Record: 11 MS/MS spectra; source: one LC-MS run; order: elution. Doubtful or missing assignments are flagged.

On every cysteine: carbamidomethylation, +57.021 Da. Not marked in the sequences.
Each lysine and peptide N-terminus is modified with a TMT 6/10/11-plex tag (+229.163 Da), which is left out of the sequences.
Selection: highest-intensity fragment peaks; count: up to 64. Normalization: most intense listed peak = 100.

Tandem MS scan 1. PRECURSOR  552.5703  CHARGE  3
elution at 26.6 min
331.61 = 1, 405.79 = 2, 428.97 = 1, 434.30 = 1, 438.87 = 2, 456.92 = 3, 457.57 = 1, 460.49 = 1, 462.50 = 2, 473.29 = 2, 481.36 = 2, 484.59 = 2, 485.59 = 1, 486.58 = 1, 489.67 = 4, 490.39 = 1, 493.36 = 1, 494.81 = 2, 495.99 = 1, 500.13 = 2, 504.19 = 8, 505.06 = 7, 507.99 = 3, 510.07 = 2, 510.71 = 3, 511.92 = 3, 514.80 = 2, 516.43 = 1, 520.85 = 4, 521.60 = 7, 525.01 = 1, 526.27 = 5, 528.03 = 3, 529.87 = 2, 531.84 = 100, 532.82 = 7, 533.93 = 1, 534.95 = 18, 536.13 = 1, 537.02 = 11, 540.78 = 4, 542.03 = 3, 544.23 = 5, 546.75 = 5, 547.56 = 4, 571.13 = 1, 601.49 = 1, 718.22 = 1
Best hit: no reliable match

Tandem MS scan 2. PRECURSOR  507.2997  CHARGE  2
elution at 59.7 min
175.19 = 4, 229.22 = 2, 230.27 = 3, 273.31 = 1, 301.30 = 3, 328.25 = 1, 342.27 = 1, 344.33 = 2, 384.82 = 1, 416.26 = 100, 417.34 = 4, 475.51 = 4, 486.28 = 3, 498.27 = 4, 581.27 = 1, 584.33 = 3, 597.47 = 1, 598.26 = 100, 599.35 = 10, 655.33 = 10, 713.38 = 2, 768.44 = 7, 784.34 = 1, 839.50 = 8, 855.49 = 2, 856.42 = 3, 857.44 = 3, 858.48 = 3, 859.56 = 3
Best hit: ADPAALAR [95%]
Protein match: Uncharacterized protein (PAPYR_6241, A0ABQ8UKW1)
Position in protein: 57-64
Labelled peaks: 416.26 b2 | 598.26 y6 | 599.35 y6 iso1 | 655.33 b5 | 839.50 b7 | 768.44 b6 | 175.19 y1 | 498.27 precursor-H2O(2+) | 417.34 b2 iso1 | 584.33 b4 | 301.30 b1 | 713.38 y7 | 342.27 y3-NH3

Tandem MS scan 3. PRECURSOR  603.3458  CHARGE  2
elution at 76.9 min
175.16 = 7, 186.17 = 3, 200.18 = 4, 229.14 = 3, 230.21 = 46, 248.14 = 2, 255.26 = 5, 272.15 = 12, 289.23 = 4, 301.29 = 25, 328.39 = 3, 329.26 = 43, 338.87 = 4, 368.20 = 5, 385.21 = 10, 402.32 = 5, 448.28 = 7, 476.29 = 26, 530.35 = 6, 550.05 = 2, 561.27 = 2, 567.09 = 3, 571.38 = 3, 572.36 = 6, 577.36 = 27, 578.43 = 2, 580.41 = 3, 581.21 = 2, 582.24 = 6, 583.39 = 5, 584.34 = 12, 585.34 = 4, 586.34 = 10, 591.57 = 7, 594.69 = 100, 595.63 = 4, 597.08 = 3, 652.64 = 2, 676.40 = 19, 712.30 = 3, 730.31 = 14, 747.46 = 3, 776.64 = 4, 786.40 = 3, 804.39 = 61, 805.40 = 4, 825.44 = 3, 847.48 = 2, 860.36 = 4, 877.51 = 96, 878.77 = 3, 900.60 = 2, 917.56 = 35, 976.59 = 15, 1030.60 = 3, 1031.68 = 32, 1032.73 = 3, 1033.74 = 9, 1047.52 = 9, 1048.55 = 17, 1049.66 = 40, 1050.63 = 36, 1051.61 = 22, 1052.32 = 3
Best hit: VFEAQINR [98%]
Protein match: leucine--tRNA ligase (PAPYR_1880, A0ABQ8URH5)
Position in protein: 866-873
Labelled peaks: 594.69 precursor-H2O(2+) | 877.51 y7 | 804.39 b5 | 329.26 b1 | 917.56 b6 | 1031.68 b7 | 577.36 a3 | 476.29 b2 | 301.29 a1 | 676.40 b4 | 730.31 y6 | 584.34 y5-NH3 | 272.15 y2-NH3 | 385.21 y3-NH3 | 175.16 y1 | 448.28 a2 | 530.35 y4 | 402.32 y3 | 289.23 y2 | 805.40 b5 iso1 | 585.34 y5-NH3 iso1 | 860.36 y7-NH3 | 786.40 b5-H2O | 712.30 y6-H2O | 1032.73 b7 iso1 | 900.60 b6-NH3

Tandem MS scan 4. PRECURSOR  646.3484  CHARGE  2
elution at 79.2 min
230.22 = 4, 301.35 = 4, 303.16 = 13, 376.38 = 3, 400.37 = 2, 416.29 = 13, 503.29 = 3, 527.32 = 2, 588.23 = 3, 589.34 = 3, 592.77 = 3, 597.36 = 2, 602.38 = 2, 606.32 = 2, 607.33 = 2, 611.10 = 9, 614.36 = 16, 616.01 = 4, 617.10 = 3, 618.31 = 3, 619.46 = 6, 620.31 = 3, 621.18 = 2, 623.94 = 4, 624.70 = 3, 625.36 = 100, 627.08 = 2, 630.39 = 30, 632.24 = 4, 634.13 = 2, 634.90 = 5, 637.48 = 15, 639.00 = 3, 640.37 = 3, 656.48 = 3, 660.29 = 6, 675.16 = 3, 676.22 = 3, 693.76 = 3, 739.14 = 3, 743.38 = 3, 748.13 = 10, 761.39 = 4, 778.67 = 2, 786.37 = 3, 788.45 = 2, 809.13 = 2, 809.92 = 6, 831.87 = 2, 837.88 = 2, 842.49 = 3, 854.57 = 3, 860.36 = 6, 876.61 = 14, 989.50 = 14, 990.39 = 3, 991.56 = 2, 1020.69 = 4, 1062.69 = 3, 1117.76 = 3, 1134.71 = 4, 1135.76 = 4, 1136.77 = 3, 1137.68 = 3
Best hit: ADMLTVEQR [90%]
Protein match: GTPase LSG1-2 (PAPYR_4945, A0ABQ8UIU6)
Position in protein: 267-275
Labelled peaks: 614.36 y5-H2O | 637.48 precursor-H2O(2+) | 876.61 y7 | 989.50 b7 | 303.16 y2 | 416.29 b2 | 860.36 b6 | 660.29 b4 | 761.39 b5 | 301.35 b1 | 842.49 b6-H2O | 743.38 b5-H2O | 1117.76 b8 | 990.39 b7 iso1

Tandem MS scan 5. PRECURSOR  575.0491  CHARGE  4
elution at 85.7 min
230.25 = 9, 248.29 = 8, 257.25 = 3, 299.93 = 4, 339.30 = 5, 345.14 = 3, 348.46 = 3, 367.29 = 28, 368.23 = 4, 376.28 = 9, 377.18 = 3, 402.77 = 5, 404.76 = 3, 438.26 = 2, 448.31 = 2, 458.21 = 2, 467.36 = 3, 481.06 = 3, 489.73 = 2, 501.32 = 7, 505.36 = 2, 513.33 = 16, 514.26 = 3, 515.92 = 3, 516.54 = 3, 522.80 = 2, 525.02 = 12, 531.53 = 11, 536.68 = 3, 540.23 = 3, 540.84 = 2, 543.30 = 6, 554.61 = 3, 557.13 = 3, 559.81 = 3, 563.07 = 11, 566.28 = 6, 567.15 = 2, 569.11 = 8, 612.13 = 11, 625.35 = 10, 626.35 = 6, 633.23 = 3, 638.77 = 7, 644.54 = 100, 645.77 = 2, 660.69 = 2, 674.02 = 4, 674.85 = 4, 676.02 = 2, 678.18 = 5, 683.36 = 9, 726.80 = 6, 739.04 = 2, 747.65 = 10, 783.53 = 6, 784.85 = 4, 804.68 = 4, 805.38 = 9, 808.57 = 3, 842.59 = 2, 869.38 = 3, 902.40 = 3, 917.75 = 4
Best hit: no peptide assigned

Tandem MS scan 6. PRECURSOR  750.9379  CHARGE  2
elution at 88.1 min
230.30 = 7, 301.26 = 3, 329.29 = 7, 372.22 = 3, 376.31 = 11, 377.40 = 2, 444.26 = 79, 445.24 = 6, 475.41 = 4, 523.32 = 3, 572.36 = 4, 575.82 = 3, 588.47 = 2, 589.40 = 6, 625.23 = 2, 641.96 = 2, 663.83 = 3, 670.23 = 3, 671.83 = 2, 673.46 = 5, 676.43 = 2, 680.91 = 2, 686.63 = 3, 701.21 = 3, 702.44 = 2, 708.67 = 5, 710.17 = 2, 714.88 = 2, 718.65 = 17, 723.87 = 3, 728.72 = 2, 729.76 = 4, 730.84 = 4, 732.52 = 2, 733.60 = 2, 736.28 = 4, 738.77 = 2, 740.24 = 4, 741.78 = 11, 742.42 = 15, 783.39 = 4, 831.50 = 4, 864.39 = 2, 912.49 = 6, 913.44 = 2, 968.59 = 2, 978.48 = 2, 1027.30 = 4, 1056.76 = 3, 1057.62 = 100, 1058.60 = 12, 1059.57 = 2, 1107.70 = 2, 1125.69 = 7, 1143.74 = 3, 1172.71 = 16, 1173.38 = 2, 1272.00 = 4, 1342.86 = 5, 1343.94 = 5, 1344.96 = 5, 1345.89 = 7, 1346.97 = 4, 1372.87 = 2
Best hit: unassigned

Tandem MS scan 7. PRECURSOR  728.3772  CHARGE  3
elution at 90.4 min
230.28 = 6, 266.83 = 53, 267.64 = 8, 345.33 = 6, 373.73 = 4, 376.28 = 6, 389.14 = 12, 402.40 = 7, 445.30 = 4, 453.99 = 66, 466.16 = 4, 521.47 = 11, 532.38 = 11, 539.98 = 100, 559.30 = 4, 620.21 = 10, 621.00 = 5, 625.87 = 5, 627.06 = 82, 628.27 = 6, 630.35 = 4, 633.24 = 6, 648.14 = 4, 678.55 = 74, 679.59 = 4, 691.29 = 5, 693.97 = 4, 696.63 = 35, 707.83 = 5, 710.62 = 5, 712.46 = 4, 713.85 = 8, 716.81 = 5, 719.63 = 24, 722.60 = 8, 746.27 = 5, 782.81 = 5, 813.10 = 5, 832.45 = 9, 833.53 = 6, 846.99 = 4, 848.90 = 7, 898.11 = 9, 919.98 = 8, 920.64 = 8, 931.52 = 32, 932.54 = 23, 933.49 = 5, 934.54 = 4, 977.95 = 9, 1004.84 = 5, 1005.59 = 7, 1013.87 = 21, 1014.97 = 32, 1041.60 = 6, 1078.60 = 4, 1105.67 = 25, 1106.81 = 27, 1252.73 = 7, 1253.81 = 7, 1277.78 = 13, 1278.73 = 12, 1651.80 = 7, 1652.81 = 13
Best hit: AMSNLGQPNPNEAAAVDVR [85%] or DFQVITGDGDMQDKR [5%]
The evidence is split between these peptides.
Protein match: DNA topoisomerase (PAPYR_3320, A0ABQ8UNE0)
Position in protein: 153-171
Labelled peaks, taking the likeliest candidate: 627.06 y12(2+) | 931.52 b7 | 719.63 y14(2+) | 932.54 b7 iso1 | 389.14 y3 | 521.47 y10(2+) | 620.21 b10(2+) | 898.11 b16(2+) | 722.60 precursor-H2O(3+) | 1252.73 y12 | 1253.81 y12 iso1 | 633.24 b4 | 1041.60 y10 | 813.10 b14(2+) | 746.27 b5 | 630.35 y6 | 559.30 y5

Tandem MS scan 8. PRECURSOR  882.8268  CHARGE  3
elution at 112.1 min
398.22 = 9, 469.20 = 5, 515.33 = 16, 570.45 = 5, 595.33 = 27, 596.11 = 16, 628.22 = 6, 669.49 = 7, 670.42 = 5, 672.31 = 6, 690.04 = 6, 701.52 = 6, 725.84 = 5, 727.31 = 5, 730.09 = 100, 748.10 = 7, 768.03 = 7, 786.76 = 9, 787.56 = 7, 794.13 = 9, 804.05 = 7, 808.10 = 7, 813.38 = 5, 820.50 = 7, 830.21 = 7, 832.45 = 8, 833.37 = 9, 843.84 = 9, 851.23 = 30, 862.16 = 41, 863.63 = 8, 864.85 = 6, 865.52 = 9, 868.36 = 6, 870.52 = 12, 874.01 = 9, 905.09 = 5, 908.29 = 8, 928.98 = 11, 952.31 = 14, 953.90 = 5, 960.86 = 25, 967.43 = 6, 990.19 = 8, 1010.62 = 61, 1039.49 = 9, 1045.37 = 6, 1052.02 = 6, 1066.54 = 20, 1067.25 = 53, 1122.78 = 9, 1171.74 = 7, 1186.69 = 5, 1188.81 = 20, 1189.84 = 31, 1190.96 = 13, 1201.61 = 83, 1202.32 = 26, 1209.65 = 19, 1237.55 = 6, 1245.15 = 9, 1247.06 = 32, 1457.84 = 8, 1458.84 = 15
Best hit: not identified

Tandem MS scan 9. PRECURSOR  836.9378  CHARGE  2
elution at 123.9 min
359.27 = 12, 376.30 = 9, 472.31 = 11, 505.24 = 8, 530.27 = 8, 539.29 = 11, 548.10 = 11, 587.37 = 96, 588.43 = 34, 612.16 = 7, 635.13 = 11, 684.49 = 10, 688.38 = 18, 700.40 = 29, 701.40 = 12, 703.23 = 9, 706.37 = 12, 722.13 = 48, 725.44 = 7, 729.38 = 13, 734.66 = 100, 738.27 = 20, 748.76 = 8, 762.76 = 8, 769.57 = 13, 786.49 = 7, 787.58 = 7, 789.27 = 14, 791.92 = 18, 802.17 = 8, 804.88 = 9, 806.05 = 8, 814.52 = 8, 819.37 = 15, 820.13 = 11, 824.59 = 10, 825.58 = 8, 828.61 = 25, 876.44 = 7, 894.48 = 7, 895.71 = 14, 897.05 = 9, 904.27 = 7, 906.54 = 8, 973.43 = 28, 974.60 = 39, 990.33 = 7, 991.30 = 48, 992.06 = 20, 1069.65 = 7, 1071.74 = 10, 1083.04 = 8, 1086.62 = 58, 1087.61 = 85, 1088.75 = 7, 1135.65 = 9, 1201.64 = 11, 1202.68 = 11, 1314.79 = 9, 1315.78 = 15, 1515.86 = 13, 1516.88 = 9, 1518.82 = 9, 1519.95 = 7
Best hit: ELDLPWCQVAGR [85%]
Protein match: Inositol-1 (PAPYR_5079, A0ABQ8UIH2)
Position in protein: 492-503
Labelled peaks: 587.37 b3 | 1086.62 y9 | 588.43 b3 iso1 | 700.40 b4 | 973.43 y8 | 769.57 a5 | 701.40 b4 iso1 | 359.27 b1 | 472.31 b2 | 1201.64 y10 | 1314.79 y11 | 530.27 y5 | 876.44 y7 | 1069.65 y9-NH3

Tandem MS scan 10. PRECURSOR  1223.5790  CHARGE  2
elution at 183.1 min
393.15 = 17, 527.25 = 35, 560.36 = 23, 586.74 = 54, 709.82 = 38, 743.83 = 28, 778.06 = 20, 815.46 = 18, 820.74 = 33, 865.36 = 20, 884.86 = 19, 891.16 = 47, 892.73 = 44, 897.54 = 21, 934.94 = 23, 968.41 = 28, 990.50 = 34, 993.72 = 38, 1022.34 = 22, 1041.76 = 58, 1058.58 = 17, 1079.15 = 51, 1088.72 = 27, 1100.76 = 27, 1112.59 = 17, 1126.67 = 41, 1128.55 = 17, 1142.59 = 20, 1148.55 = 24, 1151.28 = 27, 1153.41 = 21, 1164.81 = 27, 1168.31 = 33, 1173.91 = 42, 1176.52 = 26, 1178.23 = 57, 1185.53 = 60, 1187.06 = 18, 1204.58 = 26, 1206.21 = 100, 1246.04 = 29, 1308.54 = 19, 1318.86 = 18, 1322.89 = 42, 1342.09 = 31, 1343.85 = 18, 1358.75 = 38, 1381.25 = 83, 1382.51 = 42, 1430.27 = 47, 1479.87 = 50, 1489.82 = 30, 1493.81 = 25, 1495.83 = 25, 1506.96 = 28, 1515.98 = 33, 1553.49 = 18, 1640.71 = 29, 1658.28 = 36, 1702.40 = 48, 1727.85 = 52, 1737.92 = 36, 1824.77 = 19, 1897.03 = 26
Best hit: no confident match

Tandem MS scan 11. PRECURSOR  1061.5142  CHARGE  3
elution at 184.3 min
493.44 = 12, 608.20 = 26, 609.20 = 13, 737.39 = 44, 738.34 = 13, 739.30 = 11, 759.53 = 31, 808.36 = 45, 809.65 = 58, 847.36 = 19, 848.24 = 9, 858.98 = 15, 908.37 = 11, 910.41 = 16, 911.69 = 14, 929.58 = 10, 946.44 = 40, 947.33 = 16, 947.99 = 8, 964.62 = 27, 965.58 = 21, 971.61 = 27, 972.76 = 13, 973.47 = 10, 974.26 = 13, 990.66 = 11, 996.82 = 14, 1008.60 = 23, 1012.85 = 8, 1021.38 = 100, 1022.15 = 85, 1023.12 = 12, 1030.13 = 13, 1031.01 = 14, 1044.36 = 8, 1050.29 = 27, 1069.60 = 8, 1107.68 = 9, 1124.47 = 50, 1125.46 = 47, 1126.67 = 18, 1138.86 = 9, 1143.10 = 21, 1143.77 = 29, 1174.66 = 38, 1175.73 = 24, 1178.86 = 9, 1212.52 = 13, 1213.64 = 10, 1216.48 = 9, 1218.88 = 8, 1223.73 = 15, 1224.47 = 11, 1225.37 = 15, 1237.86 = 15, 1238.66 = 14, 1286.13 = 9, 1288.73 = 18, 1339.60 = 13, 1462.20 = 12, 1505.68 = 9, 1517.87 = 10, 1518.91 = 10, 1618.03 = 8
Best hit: GDQTSEVIDPFVVVETIGCVAEDCASR [90%]
Protein match: Phosphoinositide phospholipase C (PAPYR_2816, A0ABQ8UP53)
Position in protein: 693-719
Labelled peaks: 1021.38 b17-H2O(2+) | 1124.47 y10 | 808.36 y7 | 737.39 y6 | 946.44 b7 | 1174.66 b9 | 964.62 b16-H2O(2+) | 608.20 y5 | 1175.73 b9 iso1 | 847.36 b6 | 947.33 b7 iso1 | 1223.73 b21(2+) | 609.20 y5 iso1 | 738.34 y6 iso1 | 1030.13 b17(2+) | 493.44 y4 | 1518.91 b12 iso1 | 1517.87 b12 | 973.47 b16(2+) | 1138.86 b19(2+) | 848.24 b6 iso1

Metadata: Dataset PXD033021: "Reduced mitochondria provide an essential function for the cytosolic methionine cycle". The sample was obtained from Paratrimastix pyriformis. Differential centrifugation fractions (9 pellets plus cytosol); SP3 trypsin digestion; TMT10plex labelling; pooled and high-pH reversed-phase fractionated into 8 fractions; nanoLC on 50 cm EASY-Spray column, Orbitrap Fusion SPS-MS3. Recorded for this sample: material: cells; tmt channels: differential centrifugation subcellular fractions (LOPIT). Protease for the digest: trypsin. Instrument: Orbitrap Fusion; fragmentation: CID. Fragment masses are of low resolution, good to about 0.5 m/z.